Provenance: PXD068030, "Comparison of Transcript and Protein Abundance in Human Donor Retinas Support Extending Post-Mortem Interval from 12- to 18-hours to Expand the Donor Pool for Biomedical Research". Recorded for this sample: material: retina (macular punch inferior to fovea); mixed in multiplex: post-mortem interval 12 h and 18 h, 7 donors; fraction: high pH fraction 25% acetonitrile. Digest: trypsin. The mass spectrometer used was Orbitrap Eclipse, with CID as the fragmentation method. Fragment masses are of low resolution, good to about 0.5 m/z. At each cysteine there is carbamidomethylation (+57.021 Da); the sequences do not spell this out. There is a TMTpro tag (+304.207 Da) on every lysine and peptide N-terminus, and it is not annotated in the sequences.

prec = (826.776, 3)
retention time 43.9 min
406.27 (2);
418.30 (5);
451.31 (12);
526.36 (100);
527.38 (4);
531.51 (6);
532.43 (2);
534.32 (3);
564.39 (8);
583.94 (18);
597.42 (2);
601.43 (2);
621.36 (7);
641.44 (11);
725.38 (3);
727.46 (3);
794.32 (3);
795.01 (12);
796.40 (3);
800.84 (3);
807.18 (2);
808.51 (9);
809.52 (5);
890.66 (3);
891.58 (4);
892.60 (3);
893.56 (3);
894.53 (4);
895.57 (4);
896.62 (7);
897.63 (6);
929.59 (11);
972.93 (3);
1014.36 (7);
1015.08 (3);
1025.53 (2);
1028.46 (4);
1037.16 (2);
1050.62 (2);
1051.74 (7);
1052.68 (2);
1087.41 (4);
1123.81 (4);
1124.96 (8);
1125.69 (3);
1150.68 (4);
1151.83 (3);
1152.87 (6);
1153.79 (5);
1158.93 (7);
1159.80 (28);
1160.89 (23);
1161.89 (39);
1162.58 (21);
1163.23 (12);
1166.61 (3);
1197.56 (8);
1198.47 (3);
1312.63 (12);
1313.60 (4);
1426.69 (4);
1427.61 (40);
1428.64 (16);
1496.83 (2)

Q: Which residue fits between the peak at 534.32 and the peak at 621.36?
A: Observed difference: 87.04. Matching residue: serine (S). Residue mass: 87.03.

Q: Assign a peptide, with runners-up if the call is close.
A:
#1 TQSPCFGDDDPAKK [0.99]

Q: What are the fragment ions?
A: 526.36 (y4^2+) | 1427.61 (b10) | 583.94 (y5^2+) | 1428.64 (b10 isotope) | 451.31 (y1) | 1312.63 (b9) | 929.59 (y11^2+) | 641.44 (y6^2+) | 1197.56 (b8) | 1051.74 (y4) | 621.36 (b3) | 1313.60 (b9 isotope) | 972.93 (y12^2+) | 1198.47 (b8 isotope) | 534.32 (b2) | 727.46 (y8^2+) | 1037.16 (y13^2+) | 1052.68 (y4 isotope) | 406.27 (b1) | 1025.53 (b6)

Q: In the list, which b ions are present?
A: b1, b2, b3, b6, b8, b9 and b10.

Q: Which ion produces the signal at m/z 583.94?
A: It is y5^2+ at m/z 583.94: the last 5 residues (DPAKK), charge 2+.